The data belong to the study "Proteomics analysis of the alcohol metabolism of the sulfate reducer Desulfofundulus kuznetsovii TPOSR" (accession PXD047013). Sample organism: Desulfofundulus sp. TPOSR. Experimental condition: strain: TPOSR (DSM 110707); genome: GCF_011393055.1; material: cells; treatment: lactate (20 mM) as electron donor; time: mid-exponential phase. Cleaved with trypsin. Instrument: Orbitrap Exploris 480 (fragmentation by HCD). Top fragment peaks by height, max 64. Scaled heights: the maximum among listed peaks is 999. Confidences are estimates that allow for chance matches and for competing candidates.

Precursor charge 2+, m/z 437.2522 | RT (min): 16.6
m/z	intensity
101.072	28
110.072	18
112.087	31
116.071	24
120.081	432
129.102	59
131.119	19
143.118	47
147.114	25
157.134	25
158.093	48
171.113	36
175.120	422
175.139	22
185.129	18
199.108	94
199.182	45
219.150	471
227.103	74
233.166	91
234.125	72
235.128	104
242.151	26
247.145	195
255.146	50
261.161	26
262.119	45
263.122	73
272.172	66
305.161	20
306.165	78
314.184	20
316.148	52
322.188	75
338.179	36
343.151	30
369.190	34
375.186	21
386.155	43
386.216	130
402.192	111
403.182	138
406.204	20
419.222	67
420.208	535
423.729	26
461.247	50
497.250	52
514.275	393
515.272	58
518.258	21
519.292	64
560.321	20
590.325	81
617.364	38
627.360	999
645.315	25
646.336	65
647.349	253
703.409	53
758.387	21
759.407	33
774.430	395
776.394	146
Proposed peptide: VFLNQPR (prob. 55%) or VFLQNPR (prob. 40%)
Neutral mass: 872.490 Da
Marked peaks (best match):
immonium Q 101.072
immonium R-NH3 112.087
immonium F 120.081
y1-NH3 158.093
y1 175.120
a2 219.150
internal FL-CO 233.166
b2 247.145
y2-NH3 255.146
internal FL 261.161
y2 272.172
y5^2 314.184
y4-NH3 497.250
y4 514.275
y5 627.360
y6 774.430